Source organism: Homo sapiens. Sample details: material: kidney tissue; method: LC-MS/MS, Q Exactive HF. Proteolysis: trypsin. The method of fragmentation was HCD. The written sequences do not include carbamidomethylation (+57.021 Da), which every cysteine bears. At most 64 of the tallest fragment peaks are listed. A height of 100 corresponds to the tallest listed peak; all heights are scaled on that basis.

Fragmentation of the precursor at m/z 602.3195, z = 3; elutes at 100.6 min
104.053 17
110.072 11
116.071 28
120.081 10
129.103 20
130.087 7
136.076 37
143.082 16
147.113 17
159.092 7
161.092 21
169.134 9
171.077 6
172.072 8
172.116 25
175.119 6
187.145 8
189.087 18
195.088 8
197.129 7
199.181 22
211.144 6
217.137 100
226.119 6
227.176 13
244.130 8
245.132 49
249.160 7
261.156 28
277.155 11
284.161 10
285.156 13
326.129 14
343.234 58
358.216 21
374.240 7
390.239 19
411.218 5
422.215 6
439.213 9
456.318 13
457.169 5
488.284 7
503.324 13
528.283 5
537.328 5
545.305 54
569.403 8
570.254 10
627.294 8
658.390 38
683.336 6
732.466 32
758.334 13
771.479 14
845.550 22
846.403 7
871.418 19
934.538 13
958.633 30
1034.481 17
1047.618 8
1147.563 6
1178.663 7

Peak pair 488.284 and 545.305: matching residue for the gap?
The separation is 57.021, consistent with glycine (G) at residue mass 57.021.

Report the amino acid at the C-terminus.
Lysine, i.e. K.

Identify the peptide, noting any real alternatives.
STLMGHMLYLLGNINK
Reliability: very high, 99%
Next best: n/a

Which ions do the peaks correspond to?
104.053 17 imm(M)
110.072 11 imm(H)
116.071 28 unknown
120.081 10 unknown
129.103 20 y1-18
130.087 7 y1-17
136.076 37 imm(Y)
143.082 16 unknown
147.113 17 y1
159.092 7 unknown
161.092 21 a2
169.134 9 unknown
171.077 6 b2-18
172.072 8 unknown
172.116 25 unknown
175.119 6 unknown
187.145 8 unknown
189.087 18 b2
195.088 8 unknown
197.129 7 unknown
199.181 22 unknown
211.144 6 unknown
217.137 100 unknown
226.119 6 unknown
227.176 13 unknown
244.130 8 y2-17
245.132 49 unknown
249.160 7 unknown
261.156 28 y2
277.155 11 unknown
284.161 10 b3-18
285.156 13 internal LGN
326.129 14 internal MGH
343.234 58 unknown
358.216 21 unknown
374.240 7 y3
390.239 19 internal LYL
411.218 5 unknown
422.215 6 unknown
439.213 9 internal LMGH
456.318 13 unknown
457.169 5 internal MGHM
488.284 7 y4
503.324 13 internal LYLL
528.283 5 y5-17
537.328 5 unknown
545.305 54 y5
569.403 8 unknown
570.254 10 unknown
627.294 8 b6
658.390 38 y6
683.336 6 unknown
732.466 32 unknown
758.334 13 b7
771.479 14 y7
845.550 22 unknown
846.403 7 unknown
871.418 19 b8
934.538 13 y8
958.633 30 unknown
1034.481 17 b9
1047.618 8 y9
1147.563 6 b10
1178.663 7 y10